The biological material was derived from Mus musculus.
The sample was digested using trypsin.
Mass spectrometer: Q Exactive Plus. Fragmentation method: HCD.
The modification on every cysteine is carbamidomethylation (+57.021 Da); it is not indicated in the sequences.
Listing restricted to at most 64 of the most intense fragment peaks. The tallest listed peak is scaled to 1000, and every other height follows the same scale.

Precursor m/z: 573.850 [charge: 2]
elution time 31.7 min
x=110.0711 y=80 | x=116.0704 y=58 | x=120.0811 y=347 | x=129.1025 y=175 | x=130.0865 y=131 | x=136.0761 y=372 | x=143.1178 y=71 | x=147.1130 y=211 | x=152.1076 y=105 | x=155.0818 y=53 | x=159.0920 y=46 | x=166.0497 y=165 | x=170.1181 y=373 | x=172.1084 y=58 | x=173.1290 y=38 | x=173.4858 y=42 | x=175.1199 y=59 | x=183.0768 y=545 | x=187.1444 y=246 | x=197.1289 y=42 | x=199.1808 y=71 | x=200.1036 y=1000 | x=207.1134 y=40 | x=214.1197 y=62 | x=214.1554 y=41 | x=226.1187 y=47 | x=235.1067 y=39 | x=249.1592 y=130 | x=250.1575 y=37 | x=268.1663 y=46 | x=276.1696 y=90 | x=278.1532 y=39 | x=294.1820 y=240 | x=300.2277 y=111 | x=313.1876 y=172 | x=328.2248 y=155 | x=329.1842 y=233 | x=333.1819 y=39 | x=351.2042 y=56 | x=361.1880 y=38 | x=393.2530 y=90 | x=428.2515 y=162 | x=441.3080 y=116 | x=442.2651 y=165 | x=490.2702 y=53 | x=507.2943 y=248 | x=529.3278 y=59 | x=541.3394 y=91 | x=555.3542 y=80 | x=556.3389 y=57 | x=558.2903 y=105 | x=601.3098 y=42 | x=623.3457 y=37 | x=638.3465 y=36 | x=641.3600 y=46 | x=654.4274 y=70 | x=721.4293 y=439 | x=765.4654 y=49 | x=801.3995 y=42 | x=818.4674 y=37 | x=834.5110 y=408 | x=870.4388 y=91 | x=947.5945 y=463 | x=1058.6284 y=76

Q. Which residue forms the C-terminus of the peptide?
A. Residue: lysine (K).

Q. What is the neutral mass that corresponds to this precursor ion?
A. By the relation M = (m/z − 1.00728) × 2, M is 1145.685 Da.

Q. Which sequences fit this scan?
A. AQLLK(hib)NVFK - 90%

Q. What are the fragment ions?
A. 120.0811 is imm. F; 129.1025 is y1-18; 130.0865 is y1-17; 147.1130 is y1; 172.1084 is a2; 183.0768 is b2-17; 200.1036 is b2; 214.1197 is internal-NV; 276.1696 is y2-18; 294.1820 is y2; 300.2277 is internal-LK(hib)-28; 313.1876 is b3; 328.2248 is internal-LK(hib); 329.1842 is internal-K(hib)N; 361.1880 is internal-NVF; 393.2530 is y3; 428.2515 is internal-K(hib)NV; 441.3080 is internal-LLK(hib); 442.2651 is internal-LK(hib)N; 490.2702 is y4-17; 507.2943 is y4; 541.3394 is internal-LK(hib)NV; 555.3542 is internal-LLK(hib)N; 721.4293 is y5; 834.5110 is y6; 947.5945 is y7; 1058.6284 is y8-17

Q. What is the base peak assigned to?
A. At m/z 200.1036: b2, corresponding to the first 2 residues (AQ), charge 1+.

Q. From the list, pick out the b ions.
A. b2 and b3.

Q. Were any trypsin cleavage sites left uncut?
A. None.